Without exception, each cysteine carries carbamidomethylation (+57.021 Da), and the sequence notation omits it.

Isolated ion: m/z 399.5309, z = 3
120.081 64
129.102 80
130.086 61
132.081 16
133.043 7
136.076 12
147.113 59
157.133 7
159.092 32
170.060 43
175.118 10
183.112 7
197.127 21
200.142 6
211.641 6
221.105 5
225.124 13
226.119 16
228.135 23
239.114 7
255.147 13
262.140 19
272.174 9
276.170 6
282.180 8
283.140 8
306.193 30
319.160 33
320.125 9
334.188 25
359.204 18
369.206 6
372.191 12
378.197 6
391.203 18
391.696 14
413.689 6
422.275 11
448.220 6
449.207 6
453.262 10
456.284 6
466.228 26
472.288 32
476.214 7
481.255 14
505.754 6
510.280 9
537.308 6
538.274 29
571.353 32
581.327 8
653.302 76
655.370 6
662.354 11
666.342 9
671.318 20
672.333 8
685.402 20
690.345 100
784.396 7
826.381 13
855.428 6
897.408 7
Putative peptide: WLACEDFKK
Probability: 50%
Next best: WIACEDFKK (confidence 50%)
Neutral mass: 1195.571 Da
Fragment ions under the best match: [(120.081, "imm(F)"), (129.102, "y1-H2O"), (130.086, "y1-NH3"), (133.043, "imm(C(cam))"), (147.113, "y1"), (159.092, "imm(W)"), (211.641, "y3(2+)"), (272.174, "a2"), (413.689, "y6(2+)"), (422.275, "y3"), (449.207, "y7(2+)"), (505.754, "y8(2+)"), (537.308, "y4"), (666.342, "y5"), (826.381, "y6"), (897.408, "y7")]

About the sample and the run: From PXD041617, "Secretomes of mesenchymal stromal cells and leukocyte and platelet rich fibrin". The specimen is from Homo sapiens. Experimental condition: material: L-PRF conditioned medium; extract: conditioned medium, 3 kDa ultrafiltration. Peptides were produced with trypsin as the protease. Tandem mass spectra were obtained on LTQ Orbitrap Elite by means of HCD fragmentation.